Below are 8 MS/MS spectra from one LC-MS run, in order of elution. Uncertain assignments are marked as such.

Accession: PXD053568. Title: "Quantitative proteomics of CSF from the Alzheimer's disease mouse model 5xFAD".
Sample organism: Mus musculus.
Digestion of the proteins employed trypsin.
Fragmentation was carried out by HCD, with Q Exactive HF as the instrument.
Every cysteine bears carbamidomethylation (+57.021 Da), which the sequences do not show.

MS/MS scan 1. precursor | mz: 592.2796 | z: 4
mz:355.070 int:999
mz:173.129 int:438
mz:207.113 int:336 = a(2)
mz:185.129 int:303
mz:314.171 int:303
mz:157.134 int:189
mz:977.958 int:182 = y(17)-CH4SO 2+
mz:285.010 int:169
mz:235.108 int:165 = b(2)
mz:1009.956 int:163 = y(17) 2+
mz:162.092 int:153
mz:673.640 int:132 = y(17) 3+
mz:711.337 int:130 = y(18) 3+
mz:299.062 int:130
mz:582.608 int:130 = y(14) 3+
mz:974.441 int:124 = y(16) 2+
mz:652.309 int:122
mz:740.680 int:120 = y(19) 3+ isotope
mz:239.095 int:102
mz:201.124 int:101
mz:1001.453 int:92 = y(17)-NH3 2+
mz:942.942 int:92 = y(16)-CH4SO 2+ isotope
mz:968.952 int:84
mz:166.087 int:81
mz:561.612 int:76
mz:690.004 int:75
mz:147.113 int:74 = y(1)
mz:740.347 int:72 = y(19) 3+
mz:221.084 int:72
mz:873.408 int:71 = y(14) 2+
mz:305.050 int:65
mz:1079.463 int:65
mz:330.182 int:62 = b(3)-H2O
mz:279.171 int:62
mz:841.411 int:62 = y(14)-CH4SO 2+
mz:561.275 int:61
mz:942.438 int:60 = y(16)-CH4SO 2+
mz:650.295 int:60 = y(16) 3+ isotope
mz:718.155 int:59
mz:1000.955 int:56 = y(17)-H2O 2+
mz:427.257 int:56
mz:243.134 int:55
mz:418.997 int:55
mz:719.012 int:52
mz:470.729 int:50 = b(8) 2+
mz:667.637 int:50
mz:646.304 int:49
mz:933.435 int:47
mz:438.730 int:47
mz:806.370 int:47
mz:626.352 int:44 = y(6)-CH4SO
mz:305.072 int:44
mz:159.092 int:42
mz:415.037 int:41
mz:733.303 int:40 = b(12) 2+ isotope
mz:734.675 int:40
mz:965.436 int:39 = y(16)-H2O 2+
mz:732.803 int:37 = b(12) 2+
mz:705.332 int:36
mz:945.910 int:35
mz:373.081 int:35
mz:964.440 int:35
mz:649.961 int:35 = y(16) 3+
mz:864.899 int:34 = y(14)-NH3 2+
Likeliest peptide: FSIASDYRLEEDVLPEM(+15.99)GIK, carrying a calcium ion in place of two protons (+37.947 Da) at an undetermined site
Certainty: 40%

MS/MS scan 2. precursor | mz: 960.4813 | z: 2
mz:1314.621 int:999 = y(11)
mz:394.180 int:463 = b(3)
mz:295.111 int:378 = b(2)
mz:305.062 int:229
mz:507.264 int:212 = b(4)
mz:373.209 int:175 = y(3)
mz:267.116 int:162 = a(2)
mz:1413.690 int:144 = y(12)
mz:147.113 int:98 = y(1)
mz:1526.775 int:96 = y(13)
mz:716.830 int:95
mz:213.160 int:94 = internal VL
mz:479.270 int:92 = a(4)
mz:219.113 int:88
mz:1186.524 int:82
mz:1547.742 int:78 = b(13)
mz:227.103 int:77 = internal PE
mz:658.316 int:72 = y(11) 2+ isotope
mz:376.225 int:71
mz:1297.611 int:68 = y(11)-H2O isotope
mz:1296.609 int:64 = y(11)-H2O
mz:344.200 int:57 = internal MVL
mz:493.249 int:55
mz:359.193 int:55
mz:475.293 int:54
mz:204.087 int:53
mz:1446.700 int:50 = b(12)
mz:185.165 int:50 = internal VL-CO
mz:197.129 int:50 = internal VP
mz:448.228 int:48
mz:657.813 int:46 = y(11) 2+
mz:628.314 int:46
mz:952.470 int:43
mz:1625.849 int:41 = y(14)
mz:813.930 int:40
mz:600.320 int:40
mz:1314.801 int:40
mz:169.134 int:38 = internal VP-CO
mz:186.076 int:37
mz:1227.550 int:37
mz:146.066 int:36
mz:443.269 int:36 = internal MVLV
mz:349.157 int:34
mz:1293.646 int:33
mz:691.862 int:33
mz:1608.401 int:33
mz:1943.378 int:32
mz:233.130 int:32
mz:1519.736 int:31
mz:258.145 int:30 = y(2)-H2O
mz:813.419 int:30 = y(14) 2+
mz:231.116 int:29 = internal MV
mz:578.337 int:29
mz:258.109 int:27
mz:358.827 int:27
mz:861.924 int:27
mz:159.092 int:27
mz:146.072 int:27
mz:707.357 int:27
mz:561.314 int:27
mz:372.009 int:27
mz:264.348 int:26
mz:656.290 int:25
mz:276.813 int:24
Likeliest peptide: YMVLVPSQLYTETPEK plus a sodium ion in place of a proton (+21.982 Da), site not determined
Certainty: 40%

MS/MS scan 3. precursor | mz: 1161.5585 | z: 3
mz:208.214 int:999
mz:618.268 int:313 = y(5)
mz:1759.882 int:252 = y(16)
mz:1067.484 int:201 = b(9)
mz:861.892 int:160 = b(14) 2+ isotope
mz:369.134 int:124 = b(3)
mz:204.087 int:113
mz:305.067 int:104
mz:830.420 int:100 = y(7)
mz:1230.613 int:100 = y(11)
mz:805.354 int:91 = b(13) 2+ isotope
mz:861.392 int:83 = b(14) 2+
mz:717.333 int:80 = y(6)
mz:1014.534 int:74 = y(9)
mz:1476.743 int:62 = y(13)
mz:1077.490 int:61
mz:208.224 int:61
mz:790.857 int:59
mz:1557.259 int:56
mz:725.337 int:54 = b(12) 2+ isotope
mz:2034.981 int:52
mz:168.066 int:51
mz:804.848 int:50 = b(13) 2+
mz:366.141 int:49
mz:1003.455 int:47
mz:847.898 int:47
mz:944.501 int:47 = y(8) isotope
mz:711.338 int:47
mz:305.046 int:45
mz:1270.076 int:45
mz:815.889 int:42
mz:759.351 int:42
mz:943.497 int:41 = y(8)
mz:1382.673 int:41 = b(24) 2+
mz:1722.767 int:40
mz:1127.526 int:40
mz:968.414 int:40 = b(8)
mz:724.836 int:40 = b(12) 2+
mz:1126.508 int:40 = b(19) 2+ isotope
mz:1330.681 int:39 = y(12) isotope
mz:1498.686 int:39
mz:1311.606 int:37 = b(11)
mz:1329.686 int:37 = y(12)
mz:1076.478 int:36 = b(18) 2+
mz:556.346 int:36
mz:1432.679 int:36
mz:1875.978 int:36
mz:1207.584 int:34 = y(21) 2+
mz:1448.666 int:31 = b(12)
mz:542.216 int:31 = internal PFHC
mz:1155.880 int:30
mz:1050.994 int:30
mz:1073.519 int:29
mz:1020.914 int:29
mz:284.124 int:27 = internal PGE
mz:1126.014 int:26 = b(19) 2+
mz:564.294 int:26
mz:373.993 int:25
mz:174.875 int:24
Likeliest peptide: CAHPHHEVVPFHCLPGEFVSEALLVPEGCR as its M+2 isotope
Certainty: 99%
Backbone bonds with an ion: 15 of 29 | Protein match: Amyloid beta precursor like protein 1 (Aplp1, Q03157)

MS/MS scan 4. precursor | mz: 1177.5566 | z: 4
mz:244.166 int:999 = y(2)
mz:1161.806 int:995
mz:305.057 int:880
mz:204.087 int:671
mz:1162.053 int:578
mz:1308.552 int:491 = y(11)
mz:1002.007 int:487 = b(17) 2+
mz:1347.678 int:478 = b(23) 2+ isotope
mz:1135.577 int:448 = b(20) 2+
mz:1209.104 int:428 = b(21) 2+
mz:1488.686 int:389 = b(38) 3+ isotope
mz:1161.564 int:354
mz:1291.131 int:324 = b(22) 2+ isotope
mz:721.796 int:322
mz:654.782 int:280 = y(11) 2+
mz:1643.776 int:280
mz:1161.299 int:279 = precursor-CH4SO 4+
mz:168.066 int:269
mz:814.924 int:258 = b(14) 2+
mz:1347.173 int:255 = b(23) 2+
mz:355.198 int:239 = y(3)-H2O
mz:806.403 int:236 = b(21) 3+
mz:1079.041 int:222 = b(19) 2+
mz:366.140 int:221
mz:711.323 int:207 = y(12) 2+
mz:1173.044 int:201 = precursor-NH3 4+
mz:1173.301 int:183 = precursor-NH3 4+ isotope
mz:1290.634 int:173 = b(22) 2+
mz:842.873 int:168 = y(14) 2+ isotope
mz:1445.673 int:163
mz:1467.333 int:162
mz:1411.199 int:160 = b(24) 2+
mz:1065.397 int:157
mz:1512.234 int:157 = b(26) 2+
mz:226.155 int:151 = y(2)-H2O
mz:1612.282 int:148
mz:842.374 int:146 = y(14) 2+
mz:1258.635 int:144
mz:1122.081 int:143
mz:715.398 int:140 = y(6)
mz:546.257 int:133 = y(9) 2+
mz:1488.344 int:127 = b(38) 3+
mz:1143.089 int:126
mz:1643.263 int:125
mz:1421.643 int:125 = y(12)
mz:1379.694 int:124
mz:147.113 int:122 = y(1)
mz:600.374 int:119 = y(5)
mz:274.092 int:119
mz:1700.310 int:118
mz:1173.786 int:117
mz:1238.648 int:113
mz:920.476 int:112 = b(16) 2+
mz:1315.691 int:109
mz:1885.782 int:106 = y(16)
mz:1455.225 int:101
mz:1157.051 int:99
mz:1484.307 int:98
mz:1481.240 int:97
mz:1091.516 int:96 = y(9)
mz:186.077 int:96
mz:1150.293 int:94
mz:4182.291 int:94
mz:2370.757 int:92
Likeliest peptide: TNTFRPTLPEEVSRPNYPGIM(+15.99)YLQSDFDLGCTCDDKVEPK as its M+1 isotope
Certainty: 90%
Backbone bonds with an ion: 17 of 39 | Protein match: Autotaxin (Enpp2, Q9R1E6)

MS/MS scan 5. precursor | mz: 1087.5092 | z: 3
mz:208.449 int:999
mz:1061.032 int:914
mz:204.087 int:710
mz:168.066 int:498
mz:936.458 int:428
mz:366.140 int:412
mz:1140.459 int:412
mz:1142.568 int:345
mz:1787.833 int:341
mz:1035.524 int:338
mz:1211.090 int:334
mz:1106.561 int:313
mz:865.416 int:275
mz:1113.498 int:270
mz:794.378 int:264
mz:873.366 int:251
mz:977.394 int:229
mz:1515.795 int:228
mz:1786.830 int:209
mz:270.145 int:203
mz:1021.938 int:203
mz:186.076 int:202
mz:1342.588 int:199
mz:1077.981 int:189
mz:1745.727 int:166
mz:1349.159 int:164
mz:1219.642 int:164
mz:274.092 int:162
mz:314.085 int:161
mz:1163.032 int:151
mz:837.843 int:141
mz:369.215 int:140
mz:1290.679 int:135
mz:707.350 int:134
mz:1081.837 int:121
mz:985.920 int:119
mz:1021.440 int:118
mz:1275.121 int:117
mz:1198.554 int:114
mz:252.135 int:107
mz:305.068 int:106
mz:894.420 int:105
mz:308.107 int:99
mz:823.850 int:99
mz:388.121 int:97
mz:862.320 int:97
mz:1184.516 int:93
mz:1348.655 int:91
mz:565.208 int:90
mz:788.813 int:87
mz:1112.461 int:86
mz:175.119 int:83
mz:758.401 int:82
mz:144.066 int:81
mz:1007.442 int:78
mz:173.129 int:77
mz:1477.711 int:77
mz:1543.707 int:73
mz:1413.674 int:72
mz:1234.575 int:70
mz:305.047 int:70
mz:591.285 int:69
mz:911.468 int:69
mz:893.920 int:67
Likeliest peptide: unknown

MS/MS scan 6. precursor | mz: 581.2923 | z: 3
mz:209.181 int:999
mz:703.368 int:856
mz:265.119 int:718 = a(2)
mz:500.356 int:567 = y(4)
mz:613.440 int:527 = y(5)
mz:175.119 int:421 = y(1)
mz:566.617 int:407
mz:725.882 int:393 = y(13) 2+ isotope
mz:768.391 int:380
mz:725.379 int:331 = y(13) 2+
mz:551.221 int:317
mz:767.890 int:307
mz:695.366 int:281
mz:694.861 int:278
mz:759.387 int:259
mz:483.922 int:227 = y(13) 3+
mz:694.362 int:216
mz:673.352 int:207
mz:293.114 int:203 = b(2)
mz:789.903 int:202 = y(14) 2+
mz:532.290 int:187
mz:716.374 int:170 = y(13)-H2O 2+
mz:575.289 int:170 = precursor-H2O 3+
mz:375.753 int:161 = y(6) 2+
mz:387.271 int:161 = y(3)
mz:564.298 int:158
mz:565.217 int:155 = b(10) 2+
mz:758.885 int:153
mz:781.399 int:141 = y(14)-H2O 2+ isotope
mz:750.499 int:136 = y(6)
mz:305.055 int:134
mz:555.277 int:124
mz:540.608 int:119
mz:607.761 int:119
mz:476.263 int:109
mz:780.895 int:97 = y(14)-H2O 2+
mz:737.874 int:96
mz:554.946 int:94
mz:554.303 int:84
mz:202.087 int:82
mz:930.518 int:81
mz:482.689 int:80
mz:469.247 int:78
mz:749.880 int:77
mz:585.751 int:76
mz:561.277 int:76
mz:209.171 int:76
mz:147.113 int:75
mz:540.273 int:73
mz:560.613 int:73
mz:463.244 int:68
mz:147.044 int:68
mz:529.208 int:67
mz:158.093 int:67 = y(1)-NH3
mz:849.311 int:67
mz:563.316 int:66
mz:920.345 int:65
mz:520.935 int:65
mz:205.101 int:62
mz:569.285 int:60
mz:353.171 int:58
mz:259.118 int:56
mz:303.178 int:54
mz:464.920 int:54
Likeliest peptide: YEGGVETFAHLIVLR, carrying a calcium ion in place of two protons (+37.947 Da) at an undetermined site
Certainty: 90%
Protein match: Alpha-1-acid glycoprotein 1 (Orm1, Q60590)

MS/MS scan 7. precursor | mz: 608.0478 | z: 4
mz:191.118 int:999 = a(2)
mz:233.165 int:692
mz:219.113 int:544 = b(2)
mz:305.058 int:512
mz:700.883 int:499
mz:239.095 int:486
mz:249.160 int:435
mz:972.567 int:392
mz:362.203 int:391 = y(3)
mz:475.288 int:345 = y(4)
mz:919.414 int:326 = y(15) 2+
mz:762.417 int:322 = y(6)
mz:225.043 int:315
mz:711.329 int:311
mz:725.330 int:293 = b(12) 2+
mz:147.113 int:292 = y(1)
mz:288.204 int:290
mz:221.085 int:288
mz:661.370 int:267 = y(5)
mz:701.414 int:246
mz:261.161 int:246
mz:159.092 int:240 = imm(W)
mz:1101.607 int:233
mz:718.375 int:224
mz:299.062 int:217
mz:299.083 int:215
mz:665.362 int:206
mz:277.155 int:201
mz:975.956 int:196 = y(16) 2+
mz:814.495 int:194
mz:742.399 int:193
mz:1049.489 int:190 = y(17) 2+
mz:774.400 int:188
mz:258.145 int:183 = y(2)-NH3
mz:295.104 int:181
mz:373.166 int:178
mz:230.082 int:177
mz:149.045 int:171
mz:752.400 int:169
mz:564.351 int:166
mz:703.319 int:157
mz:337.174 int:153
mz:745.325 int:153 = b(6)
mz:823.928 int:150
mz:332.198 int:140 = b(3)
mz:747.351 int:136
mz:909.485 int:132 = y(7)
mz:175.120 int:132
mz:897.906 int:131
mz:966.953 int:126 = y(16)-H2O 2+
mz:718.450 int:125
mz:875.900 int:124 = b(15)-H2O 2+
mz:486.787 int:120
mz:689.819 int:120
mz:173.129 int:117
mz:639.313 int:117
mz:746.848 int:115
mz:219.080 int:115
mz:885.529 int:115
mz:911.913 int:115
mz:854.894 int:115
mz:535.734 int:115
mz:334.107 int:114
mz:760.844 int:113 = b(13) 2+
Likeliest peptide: AFIFIDESHITHAFTWLSQK plus a calcium ion in place of two protons (+37.947 Da), site not determined
Certainty: 90%
Protein match: Murinoglobulin-1 (Mug1, P28665)

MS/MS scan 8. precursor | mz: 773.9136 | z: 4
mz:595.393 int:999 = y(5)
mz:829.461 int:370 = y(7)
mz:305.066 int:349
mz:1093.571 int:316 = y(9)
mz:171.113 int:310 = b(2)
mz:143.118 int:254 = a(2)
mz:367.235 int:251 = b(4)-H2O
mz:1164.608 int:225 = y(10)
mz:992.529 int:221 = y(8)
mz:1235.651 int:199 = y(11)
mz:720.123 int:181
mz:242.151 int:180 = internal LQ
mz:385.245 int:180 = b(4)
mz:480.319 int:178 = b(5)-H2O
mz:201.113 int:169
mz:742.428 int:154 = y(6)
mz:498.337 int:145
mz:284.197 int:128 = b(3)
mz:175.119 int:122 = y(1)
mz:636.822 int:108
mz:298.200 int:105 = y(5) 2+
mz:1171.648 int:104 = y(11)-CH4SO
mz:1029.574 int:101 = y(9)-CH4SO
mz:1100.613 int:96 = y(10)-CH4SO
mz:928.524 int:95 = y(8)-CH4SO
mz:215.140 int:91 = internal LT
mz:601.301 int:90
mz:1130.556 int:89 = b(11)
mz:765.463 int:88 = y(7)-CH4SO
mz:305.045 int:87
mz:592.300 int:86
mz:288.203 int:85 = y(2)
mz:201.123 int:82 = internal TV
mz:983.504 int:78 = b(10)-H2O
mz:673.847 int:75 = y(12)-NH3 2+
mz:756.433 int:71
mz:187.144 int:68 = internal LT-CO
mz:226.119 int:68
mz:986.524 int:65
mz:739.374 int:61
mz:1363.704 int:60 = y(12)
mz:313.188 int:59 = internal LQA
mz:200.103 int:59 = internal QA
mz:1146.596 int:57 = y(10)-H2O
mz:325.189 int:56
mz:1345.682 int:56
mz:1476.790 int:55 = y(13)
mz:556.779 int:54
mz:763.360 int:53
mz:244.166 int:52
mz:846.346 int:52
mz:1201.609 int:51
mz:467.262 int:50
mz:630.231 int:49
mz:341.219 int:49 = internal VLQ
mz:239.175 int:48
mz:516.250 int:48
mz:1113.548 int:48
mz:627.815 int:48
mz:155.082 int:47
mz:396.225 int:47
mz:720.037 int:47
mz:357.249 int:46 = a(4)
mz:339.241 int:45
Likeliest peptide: AVLTIDETGTEAAAATVLQAATYSM(+15.99)PPILR as its M+2 isotope
Certainty: 99%
Backbone bonds with an ion: 15 of 29 | Protein match: Serpina1 DOM-7 (Serpina1d, A0A2P9DUN6)